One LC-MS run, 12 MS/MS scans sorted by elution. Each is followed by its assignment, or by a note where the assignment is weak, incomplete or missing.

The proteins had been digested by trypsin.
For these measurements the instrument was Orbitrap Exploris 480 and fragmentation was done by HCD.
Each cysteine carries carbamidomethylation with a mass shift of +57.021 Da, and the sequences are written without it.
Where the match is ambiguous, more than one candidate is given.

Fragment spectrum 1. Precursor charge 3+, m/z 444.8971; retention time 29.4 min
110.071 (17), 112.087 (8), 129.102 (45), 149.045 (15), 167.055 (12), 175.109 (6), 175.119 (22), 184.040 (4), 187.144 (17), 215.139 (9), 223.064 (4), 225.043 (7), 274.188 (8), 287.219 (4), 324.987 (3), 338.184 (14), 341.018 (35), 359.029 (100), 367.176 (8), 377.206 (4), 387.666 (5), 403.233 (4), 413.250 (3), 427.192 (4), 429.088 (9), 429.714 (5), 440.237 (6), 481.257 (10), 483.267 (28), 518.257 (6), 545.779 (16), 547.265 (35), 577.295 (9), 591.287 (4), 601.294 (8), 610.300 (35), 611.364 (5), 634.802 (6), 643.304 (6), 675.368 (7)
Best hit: IEELRDHHQR (prob. 99%)
Peak identities:
immonium H 110.071
immonium R-NH3 112.087
y1 175.119
a2 215.139
y3 440.237
y7++ 481.257
y8++ 545.779
y4 577.295
y9-H2O++ 601.294
y9++ 610.300

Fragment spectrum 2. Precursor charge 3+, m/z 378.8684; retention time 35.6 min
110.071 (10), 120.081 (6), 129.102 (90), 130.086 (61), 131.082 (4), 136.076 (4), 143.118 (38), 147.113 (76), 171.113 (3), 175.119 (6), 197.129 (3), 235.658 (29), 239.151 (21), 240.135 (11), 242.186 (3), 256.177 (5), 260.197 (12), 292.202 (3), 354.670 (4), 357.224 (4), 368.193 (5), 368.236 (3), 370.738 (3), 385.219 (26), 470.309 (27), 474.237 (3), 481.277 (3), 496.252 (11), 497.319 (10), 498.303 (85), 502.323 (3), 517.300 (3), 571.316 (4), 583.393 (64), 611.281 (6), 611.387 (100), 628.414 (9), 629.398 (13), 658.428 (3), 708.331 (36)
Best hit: GIQKPDGTYR (prob. 90%)
Peak identities:
immonium Y 136.076
a2 143.118
b2 171.113
y1 175.119
y6++ 354.670
y8-NH3++ 474.237
y4 496.252
y5 611.281
y6 708.331

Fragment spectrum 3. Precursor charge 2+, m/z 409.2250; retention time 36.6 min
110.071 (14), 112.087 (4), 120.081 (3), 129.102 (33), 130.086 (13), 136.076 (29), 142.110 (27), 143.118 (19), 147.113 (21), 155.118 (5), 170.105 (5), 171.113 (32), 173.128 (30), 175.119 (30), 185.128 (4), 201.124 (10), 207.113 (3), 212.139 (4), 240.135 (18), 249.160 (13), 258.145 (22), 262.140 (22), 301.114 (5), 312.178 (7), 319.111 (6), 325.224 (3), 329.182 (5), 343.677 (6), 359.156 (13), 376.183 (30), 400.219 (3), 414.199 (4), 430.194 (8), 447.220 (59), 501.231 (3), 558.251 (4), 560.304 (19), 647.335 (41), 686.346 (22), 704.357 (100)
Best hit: LGSLANDK (prob. 99%)
Peak identities:
y1-H2O 129.102
y1-NH3 130.086
a2 143.118
y1 147.113
b2 171.113
internal-SL-CO 173.128
internal-LA 185.128
internal-SL 201.124
b3-H2O 240.135
b3 258.145
y2 262.140
internal-AND 301.114
internal-GSLA 329.182
y7-H2O++ 343.677
y3-NH3 359.156
y3 376.183
precursor-H2O++ 400.219
internal-LAND 414.199
y4-NH3 430.194
y4 447.220
y5 560.304
y6 647.335
y7-H2O 686.346
y7 704.357

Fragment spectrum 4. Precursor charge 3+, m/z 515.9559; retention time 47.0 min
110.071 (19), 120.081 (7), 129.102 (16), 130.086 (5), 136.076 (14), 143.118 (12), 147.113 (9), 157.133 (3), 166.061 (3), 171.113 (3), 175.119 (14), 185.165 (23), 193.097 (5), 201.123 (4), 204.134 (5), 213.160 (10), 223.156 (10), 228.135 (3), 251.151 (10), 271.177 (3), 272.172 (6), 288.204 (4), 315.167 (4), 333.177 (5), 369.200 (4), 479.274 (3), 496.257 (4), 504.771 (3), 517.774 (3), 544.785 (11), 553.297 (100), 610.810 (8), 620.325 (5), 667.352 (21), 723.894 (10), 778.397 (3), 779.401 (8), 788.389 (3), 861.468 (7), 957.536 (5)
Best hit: VLLDPHSRPENLR (prob. 99%)
Peak identities:
immonium H 110.071
y1 175.119
a2 185.165
b2 213.160
internal-NL 228.135
y2-NH3 271.177
y2 288.204
y8-NH3++ 496.257
y8++ 504.771
y9-NH3++ 544.785
y9++ 553.297
y10++ 610.810
y11++ 667.352
y12++ 723.894

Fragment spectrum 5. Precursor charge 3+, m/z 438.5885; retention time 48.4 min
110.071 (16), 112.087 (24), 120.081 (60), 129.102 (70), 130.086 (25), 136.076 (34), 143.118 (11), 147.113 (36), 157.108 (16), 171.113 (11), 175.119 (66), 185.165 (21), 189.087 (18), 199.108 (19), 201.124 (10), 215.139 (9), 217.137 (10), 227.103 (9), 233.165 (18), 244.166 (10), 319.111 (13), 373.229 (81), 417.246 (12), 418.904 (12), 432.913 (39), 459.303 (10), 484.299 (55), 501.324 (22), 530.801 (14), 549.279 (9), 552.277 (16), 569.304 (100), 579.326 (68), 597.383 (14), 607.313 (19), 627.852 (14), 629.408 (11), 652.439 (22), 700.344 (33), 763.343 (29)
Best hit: RPTVDMIGLRR (prob. 99%)
Peak identities:
immonium R-NH3 112.087
internal-IG-CO 143.118
y1-H2O 157.108
internal-IG 171.113
y1 175.119
internal-PT 199.108
internal-TV 201.124
y6++ 373.229
precursor-NH3+++ 432.913
y4-NH3 484.299
y4 501.324
y9++ 530.801
b5-NH3 552.277
b5 569.304
y10++ 579.326
y5-NH3 597.383
b6 700.344

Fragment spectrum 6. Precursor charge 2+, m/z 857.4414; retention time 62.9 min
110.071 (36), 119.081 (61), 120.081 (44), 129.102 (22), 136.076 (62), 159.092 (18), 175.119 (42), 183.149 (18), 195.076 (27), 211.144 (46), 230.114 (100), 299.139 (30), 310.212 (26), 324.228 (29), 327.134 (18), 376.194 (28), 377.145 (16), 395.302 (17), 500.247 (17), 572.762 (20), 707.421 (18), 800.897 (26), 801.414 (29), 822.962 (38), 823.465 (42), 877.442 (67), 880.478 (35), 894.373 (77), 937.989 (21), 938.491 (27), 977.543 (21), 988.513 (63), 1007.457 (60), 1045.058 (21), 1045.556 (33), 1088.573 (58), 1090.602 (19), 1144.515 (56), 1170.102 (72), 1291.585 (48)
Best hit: LPLVFHLGSCVDNSR (prob. 99%)
Peak identities:
immonium H 110.071
immonium F 120.081
y1 175.119
a2 183.149
b2 211.144
internal-PLV 310.212
b3 324.228
y3 376.194
y10++ 572.762
b6 707.421
y14++ 800.897
y8 894.373
y9 1007.457
y10 1144.515
y11 1291.585

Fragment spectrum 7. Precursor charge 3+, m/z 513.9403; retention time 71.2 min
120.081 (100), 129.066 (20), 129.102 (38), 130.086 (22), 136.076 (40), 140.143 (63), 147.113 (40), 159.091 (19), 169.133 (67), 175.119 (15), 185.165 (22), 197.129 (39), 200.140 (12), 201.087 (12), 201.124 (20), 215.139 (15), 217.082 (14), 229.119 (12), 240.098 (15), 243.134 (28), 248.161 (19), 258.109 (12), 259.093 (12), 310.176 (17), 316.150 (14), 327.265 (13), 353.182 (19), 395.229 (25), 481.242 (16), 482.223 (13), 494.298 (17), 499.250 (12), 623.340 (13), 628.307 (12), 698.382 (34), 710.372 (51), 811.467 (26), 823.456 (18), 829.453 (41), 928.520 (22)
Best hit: QLGAEFALSEVFTK (prob. 99%)
Peak identities:
immonium F 120.081
y1-H2O 129.102
y1-NH3 130.086
y1 147.113
internal-GAE-H2O 240.098
y2 248.161
internal-GAE 258.109
internal-SEV 316.150
b4-NH3 353.182
y3 395.229
b5-H2O 481.242
b5-NH3 482.223
y4 494.298
b5 499.250
y5 623.340
b6-H2O 628.307
y6 710.372
y7 823.456

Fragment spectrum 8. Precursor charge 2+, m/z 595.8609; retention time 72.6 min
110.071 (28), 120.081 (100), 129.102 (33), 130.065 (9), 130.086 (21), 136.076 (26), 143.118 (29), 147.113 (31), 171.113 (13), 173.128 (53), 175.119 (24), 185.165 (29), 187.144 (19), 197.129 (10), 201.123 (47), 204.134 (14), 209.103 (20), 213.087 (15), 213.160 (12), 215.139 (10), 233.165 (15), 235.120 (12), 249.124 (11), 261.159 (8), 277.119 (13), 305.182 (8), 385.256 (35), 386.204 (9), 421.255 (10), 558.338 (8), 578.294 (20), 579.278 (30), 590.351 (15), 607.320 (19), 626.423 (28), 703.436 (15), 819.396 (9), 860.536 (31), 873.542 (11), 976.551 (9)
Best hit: GLFGLLGTTLAK (prob. 90%)
Peak identities:
immonium F 120.081
y1-H2O 129.102
y1-NH3 130.086
a2 143.118
y1 147.113
b2 171.113
y2-NH3 201.123
y6 590.351
y7 703.436
y9 873.542

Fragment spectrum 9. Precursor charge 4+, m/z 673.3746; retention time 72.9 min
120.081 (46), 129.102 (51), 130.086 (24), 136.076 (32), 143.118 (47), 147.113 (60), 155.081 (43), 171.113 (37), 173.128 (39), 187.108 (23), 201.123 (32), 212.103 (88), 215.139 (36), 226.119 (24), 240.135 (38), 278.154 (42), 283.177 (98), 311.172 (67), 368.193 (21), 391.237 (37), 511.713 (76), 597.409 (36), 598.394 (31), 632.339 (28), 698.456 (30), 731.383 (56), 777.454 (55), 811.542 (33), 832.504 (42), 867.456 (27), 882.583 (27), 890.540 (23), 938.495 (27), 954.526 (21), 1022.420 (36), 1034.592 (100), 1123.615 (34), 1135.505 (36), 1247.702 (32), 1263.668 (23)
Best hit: AVIEGSPFITLVTVSADGTPHPIIAGK (prob. 60%) or something else (prob. 40%)
Peak identities:
immonium F 120.081
y1-H2O 129.102
y1-NH3 130.086
a2 143.118
y1 147.113
b2 171.113
y2-NH3 187.108
y6 598.394
y13++ 632.339
y8 832.504
y13 1263.668

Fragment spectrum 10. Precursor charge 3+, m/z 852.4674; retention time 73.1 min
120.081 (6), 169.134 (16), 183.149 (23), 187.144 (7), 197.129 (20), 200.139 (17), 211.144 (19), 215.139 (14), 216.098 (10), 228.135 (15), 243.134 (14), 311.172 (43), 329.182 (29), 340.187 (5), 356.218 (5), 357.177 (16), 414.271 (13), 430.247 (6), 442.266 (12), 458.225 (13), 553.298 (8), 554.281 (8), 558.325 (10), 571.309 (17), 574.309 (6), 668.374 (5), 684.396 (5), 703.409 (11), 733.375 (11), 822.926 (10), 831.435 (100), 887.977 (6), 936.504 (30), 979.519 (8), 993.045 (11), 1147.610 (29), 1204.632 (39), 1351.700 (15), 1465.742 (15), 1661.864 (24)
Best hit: LTNIEIPIPVNFGPAFEGETIRK (prob. 99%)
Peak identities:
immonium F 120.081
internal-IP-CO 183.149
a2 187.144
b2-H2O 197.129
y3-NH3++ 200.139
internal-IP 211.144
b2 215.139
internal-TN 216.098
internal-NI 228.135
internal-IE 243.134
b3-H2O 311.172
b3 329.182
internal-EIP 340.187
internal-IEI 356.218
internal-NIE 357.177
a4 414.271
b4 442.266
internal-TNIE 458.225
b5-H2O 553.298
b5-NH3 554.281
b5 571.309
y10++ 574.309
internal-PIPVNF 668.374
b6 684.396
y6 703.409
y13++ 733.375
y15-NH3++ 822.926
y15++ 831.435
y16++ 887.977
y17++ 936.504
y8 979.519
y18++ 993.045
y10 1147.610
y11 1204.632
y12 1351.700
y13 1465.742
y15 1661.864

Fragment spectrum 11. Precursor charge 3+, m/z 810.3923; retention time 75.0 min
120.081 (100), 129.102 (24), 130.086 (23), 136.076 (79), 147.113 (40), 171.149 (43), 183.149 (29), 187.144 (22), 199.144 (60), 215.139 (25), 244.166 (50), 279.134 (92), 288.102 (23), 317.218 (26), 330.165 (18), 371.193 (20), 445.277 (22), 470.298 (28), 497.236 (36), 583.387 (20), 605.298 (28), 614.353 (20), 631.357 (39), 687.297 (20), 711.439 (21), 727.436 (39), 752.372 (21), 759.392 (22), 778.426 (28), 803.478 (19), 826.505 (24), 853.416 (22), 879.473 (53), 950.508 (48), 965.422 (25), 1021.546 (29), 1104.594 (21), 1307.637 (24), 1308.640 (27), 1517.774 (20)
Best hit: FSFGAQNTEEDVDYVLEQLPK (prob. 90%)
Peak identities:
immonium F 120.081
y1-H2O 129.102
y1-NH3 130.086
immonium Y 136.076
y1 147.113
y2 244.166
internal-LEQ 371.193
y5 614.353
y6 727.436
y7 826.505
y9 1104.594
Another precursor seems to contribute: VVITGIGAVTPLGNDAATFWQGIK, 3+, precursor 810.11. Ions: b2 199.144, y3 317.218, y4 445.277, b5 470.298, b6 583.387, y5 631.357, b8 711.439, y6 778.426, y7 879.473, y8 950.508, y9 1021.546, y12 1307.637, y14 1517.774

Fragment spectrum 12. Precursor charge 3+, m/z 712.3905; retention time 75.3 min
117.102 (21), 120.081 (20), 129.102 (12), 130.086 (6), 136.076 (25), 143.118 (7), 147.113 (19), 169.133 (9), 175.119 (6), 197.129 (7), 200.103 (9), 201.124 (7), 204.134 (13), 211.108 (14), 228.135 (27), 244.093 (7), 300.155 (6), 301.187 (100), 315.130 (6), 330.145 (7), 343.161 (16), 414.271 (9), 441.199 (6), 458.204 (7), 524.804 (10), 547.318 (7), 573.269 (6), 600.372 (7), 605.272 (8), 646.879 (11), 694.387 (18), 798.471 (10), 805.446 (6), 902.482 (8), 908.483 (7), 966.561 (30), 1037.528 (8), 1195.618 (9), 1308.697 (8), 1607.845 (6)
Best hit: VQDAIGSVLMHDLTQIIPGK (prob. 90%)
Peak identities:
y1-H2O 129.102
y1-NH3 130.086
y1 147.113
y2 204.134
b2-NH3 211.108
b2 228.135
internal-QD 244.093
internal-DAI 300.155
y3 301.187
internal-QDA 315.130
b3 343.161
y4 414.271
y9-H2O 966.561